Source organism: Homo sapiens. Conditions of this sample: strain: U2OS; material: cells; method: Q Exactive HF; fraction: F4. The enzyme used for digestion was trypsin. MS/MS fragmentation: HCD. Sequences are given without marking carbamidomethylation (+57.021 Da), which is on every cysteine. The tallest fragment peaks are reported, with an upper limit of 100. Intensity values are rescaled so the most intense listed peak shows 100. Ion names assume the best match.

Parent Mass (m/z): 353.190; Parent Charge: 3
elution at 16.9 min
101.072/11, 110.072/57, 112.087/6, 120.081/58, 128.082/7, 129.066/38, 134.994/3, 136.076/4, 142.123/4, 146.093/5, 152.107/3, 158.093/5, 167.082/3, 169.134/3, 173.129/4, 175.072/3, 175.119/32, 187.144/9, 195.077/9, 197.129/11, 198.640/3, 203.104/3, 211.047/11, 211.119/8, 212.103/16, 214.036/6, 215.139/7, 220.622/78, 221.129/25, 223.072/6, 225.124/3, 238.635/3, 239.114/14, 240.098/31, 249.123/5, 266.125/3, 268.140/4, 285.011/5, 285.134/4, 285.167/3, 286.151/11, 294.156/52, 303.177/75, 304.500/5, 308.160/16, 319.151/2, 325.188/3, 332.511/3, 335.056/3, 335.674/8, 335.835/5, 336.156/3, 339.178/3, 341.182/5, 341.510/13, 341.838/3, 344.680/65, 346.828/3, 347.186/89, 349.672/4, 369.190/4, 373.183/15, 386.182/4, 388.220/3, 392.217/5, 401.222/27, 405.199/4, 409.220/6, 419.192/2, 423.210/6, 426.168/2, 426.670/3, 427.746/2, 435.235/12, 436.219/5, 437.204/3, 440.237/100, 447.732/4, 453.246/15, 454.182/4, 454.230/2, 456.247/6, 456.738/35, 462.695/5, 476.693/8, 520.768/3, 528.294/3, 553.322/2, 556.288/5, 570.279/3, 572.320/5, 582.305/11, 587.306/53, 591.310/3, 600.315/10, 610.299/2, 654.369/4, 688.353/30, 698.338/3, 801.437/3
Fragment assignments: {"175.119": "y1", "303.177": "y2", "440.237": "y3", "220.622": "y3++", "587.306": "y4", "294.156": "y4++", "688.353": "y5", "344.680": "y5++", "801.437": "y6", "401.222": "y6++", "158.093": "y1-NH3", "285.167": "y2-H2O", "286.151": "y2-NH3", "423.210": "y3-NH3", "570.279": "y4-NH3", "335.674": "y5-H2O++", "392.217": "y6-H2O++", "456.247": "y7-H2O++", "456.738": "y7-NH3++", "239.114": "b2-H2O", "240.098": "b2-NH3", "453.246": "b4-H2O", "454.230": "b4-NH3", "600.315": "b5-H2O", "369.190": "b6-H2O++", "101.072": "a1", "347.186": "precursor-H2O+++", "187.144": "internal LT-CO", "197.129": "internal LT-H2O", "215.139": "internal LT", "221.129": "internal TF-CO", "249.123": "internal TF", "266.125": "internal HQ", "285.134": "internal FH", "386.182": "internal TFH", "110.072": "immonium H", "112.087": "immonium R-NH3", "120.081": "immonium F"}
Call: QQLTFHQR
Assignment confidence: 0.99
Modified residues: none; Calculated mass: 1056.5465 Da; Precursor neutral mass: 1056.548 Da; Order not fixed by the main ion series: none